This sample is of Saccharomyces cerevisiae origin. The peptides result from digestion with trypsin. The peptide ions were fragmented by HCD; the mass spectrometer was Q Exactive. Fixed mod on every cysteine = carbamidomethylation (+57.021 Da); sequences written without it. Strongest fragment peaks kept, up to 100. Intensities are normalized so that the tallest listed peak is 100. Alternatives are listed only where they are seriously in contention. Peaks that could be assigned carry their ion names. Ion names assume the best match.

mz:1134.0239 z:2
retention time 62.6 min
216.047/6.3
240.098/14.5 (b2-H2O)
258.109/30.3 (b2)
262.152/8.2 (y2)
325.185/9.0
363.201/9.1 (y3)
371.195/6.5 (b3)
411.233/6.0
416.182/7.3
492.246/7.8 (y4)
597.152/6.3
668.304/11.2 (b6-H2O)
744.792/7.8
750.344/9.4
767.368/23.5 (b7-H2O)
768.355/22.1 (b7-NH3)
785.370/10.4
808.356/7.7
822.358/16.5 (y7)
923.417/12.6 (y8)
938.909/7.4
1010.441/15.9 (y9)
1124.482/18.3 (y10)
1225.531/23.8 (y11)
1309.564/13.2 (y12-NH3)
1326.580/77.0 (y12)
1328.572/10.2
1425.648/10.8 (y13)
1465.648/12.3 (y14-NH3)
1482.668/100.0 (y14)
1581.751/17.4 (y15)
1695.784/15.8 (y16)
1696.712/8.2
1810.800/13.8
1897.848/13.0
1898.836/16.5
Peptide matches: {"EQISNNVGVTTNSTSNEETSR": "confident, 99%"}
PTMs: none | Elemental formula: C88H147N29O41 | Monoisotopic mass: 2266.0309 Da | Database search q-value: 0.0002 | From protein: RNA polymerase-associated protein LEO1 (LEO1, P38439) | Stretches of unproven order: E1-Q2, S4-N5, S15-E17, S20-R21